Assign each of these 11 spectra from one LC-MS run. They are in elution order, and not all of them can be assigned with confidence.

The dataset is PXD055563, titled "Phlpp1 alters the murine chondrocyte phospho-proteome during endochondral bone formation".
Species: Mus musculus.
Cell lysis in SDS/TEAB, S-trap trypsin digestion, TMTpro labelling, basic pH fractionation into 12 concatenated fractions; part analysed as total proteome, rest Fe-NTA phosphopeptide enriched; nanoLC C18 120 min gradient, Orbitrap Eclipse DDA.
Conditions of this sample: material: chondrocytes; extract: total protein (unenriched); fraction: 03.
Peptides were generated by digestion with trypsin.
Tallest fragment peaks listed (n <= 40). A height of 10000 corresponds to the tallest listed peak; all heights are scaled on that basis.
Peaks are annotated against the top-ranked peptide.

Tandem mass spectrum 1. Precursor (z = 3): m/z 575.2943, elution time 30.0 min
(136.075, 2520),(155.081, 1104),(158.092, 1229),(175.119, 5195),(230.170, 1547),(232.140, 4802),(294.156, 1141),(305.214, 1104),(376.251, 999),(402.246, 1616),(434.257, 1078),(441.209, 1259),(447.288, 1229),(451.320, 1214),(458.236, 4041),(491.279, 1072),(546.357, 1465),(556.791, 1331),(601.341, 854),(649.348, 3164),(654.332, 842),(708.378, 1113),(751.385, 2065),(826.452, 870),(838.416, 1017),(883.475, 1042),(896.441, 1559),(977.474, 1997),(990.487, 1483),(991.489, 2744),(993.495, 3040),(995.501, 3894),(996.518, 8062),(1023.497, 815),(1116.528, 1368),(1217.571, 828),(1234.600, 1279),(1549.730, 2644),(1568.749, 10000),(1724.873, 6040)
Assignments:
y1	175.12
y4	458.24
b2	491.28
b4	649.35
y1-NH3	158.09
y4-NH3	441.21
y6-NH3	654.33
y7-NH3	751.39
y8-NH3	838.42
imm(Y)	136.08
cleaved tag	305.21
Putative peptide: (+304.21)-GETGYGSPGRPGER - 0.90
Formula: C66[13C]7H115N21[15N]2O25
Intensity explained: 26%
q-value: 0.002
Neutral mass: 1722.861 Da

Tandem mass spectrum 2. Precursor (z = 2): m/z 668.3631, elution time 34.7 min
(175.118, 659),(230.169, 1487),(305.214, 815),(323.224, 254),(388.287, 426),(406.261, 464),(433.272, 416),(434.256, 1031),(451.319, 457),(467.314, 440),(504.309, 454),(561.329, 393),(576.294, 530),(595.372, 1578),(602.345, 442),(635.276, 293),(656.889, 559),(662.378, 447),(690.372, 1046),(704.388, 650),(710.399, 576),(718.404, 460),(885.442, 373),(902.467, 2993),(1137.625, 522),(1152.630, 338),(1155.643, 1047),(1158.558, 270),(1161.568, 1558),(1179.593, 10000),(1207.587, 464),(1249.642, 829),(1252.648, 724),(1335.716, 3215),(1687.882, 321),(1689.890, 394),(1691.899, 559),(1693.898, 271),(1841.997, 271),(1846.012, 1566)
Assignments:
y1	175.12
y9	902.47
b1	434.26
b3	602.35
y9-NH3	885.44
a1	406.26
prec	1335.72
cleaved tag	305.21
Putative peptide: (+304.21)-EPAVSANSTR - 0.90
Formula: C49[13C]7H95N15[15N]2O20
Intensity explained: 25%
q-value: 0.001
Neutral mass: 1334.712 Da

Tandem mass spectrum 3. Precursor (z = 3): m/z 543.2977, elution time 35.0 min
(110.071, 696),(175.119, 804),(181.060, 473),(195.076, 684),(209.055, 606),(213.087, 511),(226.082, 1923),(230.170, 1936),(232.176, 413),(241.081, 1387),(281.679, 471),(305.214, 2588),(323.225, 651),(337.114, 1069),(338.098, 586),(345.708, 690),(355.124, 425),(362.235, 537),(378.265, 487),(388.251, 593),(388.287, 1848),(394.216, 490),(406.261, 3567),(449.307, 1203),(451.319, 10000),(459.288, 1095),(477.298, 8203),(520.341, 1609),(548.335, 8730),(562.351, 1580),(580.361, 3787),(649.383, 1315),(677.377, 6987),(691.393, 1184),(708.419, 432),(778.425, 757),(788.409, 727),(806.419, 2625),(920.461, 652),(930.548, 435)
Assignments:
y1	451.32
y2	580.36
y3	708.42
b1	406.26
b2	477.30
b3	548.34
b4	677.38
b5	806.42
b6	920.46
y2-H2O	562.35
y2-H2O^2	281.68
y3-NH3	691.39
y3-H2O^2	345.71
b2-H2O	459.29
b5-H2O	788.41
a1	378.27
a2	449.31
a3	520.34
a4	649.38
a5	778.43
cleaved tag	305.21
Putative peptide: (+304.21)-TAAEENQEK(+304.21) - 0.99
Formula: C56[13C]14H116N14[15N]4O25
Intensity explained: 79%
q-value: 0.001
Neutral mass: 1626.871 Da

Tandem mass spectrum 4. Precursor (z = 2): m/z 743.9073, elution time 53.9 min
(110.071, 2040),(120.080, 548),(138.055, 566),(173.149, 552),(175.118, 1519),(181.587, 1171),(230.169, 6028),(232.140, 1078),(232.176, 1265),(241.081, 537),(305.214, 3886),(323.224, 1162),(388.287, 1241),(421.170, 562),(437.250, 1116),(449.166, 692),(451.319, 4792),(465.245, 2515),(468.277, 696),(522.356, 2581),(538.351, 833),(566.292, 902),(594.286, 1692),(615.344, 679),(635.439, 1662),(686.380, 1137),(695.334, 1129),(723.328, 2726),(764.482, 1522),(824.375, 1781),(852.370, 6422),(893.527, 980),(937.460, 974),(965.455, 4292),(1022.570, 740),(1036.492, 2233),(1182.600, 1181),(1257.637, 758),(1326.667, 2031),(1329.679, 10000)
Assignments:
y1	451.32
y2	522.36
y3	635.44
y4	764.48
y5	893.53
y6	1022.57
b1	465.25
b2	594.29
b3	723.33
b4	852.37
b5	965.46
b6	1036.49
a1	437.25
a2	566.29
a3	695.33
a4	824.38
a5	937.46
cleaved tag	305.21
Putative peptide: (+304.21)-C(+57.02)EEELAK(+304.21) - 0.99
Formula: C51[13C]14H109N11[15N]4O21S
Intensity explained: 54%
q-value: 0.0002
Neutral mass: 1485.800 Da

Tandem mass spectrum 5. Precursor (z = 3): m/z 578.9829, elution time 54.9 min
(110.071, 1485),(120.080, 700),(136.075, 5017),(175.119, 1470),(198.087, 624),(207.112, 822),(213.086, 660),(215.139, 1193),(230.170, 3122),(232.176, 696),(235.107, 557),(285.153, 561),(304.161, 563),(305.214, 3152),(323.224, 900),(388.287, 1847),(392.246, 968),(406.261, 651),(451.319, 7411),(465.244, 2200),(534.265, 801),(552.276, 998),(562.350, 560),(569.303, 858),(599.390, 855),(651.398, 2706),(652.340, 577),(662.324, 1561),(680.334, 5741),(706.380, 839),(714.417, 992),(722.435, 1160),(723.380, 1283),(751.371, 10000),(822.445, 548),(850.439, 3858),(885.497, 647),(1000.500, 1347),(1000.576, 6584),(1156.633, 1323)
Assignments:
y1	451.32
y3	651.40
y4	722.44
y5	885.50
b1	465.24
b2	552.28
b3	680.33
b4	751.37
b5	850.44
y2-H2O	562.35
b2-H2O	534.27
b3-H2O	662.32
a3	652.34
a4	723.38
a5	822.45
internal-YA-CO	207.11
internal-YA	235.11
imm(Y)	136.08
cleaved tag	305.21
Putative peptide: (+304.21)-C(+57.02)SQAVYAAEK(+304.21) - 0.99
Formula: C63[13C]14H125N15[15N]4O23S
Intensity explained: 64%
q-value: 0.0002
Neutral mass: 1733.927 Da

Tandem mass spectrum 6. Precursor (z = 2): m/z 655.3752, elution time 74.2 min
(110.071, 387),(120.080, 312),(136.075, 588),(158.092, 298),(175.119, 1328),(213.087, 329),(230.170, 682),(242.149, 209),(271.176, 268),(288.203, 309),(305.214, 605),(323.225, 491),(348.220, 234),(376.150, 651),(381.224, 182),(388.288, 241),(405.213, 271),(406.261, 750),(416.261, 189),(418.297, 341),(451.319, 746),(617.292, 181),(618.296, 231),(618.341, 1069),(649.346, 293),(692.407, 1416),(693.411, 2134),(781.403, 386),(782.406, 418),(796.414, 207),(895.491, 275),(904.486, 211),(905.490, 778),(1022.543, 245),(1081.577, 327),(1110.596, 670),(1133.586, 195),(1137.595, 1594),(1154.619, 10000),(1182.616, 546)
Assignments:
y1	175.12
y2	288.20
y3	416.26
y5	692.41
y7	904.49
b1	406.26
b3	618.34
b4	781.40
b6	1022.54
y1-NH3	158.09
y2-NH3	271.18
internal-PDY	376.15
internal-YLQ	405.21
internal-PDYLQ	617.29
imm(Y)	136.08
cleaved tag	305.21
Putative peptide: (+304.21)-TPDYLQIR - 0.99
Formula: C53[13C]7H97N13[15N]2O17
Intensity explained: 29%
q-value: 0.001
Neutral mass: 1308.736 Da

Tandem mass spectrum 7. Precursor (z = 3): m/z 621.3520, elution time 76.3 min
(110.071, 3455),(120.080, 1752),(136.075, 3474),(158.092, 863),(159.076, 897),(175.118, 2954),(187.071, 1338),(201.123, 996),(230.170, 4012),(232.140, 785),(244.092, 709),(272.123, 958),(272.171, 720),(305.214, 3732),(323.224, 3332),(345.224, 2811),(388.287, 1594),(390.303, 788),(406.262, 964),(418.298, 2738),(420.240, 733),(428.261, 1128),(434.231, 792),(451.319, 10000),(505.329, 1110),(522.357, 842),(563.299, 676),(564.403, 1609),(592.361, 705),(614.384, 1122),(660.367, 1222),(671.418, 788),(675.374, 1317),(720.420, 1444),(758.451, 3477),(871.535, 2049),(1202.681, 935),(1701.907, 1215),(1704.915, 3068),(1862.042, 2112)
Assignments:
y1	175.12
y3	345.22
y6	660.37
b8	1202.68
y1-NH3	158.09
b3-NH3	614.38
prec	1862.04
cleaved tag	305.21
Putative peptide: (+304.21)-RIGNLQTDLSDGLR - 0.60; or none of these - 0.40
Neutral mass: 1861.034 Da

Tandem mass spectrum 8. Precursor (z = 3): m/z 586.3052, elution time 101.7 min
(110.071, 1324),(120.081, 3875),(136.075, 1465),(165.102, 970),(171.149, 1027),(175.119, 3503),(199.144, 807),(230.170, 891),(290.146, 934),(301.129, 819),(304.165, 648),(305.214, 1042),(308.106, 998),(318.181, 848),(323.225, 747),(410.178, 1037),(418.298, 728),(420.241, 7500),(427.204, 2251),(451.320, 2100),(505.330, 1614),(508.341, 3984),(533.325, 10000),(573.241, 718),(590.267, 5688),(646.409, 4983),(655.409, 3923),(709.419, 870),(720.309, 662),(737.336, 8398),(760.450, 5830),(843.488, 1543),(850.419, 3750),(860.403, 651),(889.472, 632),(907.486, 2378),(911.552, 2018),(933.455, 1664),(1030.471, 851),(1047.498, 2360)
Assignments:
y1	175.12
y2	290.15
y3	427.20
y4	590.27
y5	737.34
y6	850.42
b1	420.24
b2	533.33
b3	646.41
b4	760.45
b5	907.49
y3-NH3	410.18
y4-NH3	573.24
y5-NH3	720.31
y7-CH4SO	933.46
y8-CH4SO	1047.50
b5-CH4SO	843.49
b5-H2O	889.47
a2	505.33
internal-YH	301.13
imm(H)	110.07
imm(F)	120.08
imm(Y)	136.08
cleaved tag	305.21
Putative peptide: (+304.21)-DIINM(+15.99)LFYHDR - 0.99
Formula: C73[13C]7H122N18[15N]2O22S
Intensity explained: 77%
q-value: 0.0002
Neutral mass: 1755.894 Da

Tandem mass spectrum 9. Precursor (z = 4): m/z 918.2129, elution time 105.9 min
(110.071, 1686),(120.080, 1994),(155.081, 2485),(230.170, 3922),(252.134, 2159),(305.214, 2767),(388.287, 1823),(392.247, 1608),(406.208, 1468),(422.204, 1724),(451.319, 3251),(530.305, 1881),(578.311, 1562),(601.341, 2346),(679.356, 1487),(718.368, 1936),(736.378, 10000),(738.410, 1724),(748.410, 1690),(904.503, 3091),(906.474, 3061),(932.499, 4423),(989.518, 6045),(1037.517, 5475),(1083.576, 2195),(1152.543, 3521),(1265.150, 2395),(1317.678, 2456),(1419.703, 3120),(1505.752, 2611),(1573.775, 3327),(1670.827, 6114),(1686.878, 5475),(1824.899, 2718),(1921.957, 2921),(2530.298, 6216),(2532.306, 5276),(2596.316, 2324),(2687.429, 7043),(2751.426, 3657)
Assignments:
y5	530.31
y6	601.34
y7	748.41
y9	906.47
y10	1037.52
y11	1152.54
y14	1419.70
y16	1573.78
y17	1670.83
y19	1824.90
y20	1921.96
b1	392.25
b3	578.31
b4	679.36
b5	736.38
b7	932.50
b8	989.52
b5-H2O	718.37
a7	904.50
internal-GP	155.08
internal-PGP	252.13
internal-PGPPG	406.21
imm(F)	120.08
cleaved tag	305.21
Putative peptide: (+304.21)-SGETGPVGPP(+15.99)GSPGPPGPPGPPGPGIDMSAFAGLGQR - 0.25; or (+304.21)-SGETGPVGPPGSP(+15.99)GPPGPPGPPGPGIDMSAFAGLGQR - 0.25; or (+304.21)-SGETGPVGPPGSPGPP(+15.99)GPPGPPGPGIDMSAFAGLGQR - 0.25; or none of these - 0.25
The fragments leave the site open.
Neutral mass: 3668.822 Da

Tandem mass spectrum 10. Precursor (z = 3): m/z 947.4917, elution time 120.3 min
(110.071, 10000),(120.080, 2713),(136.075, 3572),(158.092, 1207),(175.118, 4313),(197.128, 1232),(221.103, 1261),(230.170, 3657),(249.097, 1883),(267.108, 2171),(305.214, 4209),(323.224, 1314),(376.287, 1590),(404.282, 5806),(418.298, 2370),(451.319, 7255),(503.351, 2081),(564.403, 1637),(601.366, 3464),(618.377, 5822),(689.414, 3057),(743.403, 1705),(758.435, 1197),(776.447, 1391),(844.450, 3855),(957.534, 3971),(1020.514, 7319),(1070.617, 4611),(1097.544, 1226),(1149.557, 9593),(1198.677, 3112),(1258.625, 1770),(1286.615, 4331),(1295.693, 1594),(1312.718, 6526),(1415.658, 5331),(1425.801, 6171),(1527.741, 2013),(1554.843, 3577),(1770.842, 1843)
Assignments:
y1	175.12
y5	601.37
y7	844.45
y8	957.53
y9	1070.62
y10	1198.68
y11	1312.72
y12	1425.80
y13	1554.84
b1	404.28
b2	503.35
b3	618.38
b4	689.41
b5	776.45
b7	1020.51
b8	1149.56
b9	1286.62
b10	1415.66
b13	1770.84
y1-NH3	158.09
y11-NH3	1295.69
b5-H2O	758.44
a1	376.29
a9	1258.63
internal-EH-H2O	249.10
internal-EH	267.11
imm(H)	110.07
cleaved tag	305.21
Putative peptide: (+304.21)-VVDASEDEHELNQLLNEALLER - 0.99
Formula: C115[13C]7H199N31[15N]2O44
Intensity explained: 79%
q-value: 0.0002
Neutral mass: 2839.453 Da

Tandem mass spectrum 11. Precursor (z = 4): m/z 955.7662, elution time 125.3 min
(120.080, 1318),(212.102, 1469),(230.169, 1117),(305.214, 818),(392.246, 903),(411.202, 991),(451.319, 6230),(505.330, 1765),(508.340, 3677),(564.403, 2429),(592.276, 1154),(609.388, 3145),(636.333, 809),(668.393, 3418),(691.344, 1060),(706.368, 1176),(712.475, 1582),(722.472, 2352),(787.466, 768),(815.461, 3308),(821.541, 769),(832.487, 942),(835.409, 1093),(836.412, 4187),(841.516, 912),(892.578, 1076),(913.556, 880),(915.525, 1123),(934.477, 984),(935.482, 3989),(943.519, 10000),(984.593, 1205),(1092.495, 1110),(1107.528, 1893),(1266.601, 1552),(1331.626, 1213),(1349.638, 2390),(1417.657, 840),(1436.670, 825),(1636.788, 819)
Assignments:
y1	451.32
y2	508.34
y3	609.39
y4	722.47
y5	821.54
y6	892.58
b1	392.25
b2	505.33
b3	668.39
b4	815.46
b5	943.52
a4	787.47
a5	915.53
internal-PN	212.10
internal-PPSFY	592.28
internal-PPSFYV	691.34
imm(F)	120.08
cleaved tag	305.21
Putative peptide: (+304.21)-SIYFQPPSFYVSAQDLPNIENGGVAVLTGK(+304.21) - 0.90
Formula: C164[13C]14H273N37[15N]4O51
Intensity explained: 57%
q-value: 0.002
Neutral mass: 3819.036 Da